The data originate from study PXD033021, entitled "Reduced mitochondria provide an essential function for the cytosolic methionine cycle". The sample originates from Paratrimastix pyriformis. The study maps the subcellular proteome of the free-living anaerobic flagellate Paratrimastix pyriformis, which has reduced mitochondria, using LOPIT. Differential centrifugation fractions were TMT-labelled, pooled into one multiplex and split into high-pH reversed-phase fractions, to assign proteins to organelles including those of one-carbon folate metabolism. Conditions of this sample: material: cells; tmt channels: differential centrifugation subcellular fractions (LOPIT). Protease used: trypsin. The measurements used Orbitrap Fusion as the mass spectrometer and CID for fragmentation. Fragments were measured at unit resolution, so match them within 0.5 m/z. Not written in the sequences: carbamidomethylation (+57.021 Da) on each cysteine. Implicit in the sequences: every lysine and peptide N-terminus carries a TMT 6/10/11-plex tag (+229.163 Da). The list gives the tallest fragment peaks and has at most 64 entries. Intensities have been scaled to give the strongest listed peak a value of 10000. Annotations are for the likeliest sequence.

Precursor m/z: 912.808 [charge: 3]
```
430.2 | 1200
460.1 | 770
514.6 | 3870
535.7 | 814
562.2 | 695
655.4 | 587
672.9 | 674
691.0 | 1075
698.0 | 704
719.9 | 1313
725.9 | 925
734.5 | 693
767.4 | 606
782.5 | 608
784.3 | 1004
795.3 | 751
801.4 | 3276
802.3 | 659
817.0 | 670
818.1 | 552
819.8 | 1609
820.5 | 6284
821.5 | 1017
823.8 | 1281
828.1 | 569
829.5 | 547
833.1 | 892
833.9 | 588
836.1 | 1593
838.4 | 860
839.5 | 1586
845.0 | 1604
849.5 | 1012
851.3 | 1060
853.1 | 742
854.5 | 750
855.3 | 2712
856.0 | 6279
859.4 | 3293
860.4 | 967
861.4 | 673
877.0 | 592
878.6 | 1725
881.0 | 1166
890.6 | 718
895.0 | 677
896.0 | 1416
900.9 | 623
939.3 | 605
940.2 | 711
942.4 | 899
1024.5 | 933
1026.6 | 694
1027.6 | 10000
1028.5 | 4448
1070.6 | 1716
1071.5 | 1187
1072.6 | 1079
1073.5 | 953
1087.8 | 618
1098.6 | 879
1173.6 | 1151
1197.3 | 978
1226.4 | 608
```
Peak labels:
y6++	430.2
y8++ or b4+	514.6
y3+	562.2
b13++	655.4
b14++	719.9
b15++	784.3
b7+	801.4
b7+ isotope	802.3
b16++	819.8
b17++	855.3
y6+	859.4
y6+ isotope	860.4
b18-H2O++	895.0
y8+	1027.6
y8+ isotope	1028.5
b10+	1070.6
b10+ isotope	1071.5
y9+	1098.6
Call: AAAASEAPATPAAEEAAPAPAEGEK (confidence 90%)
Modifications: only the fixed ones
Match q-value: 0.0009
Source protein: Nucleolar protein 56 (PAPYR_10545, A0ABQ8UBD6)
Protein's organism: Paratrimastix pyriformis
Peptide ends: one end was not made by the enzyme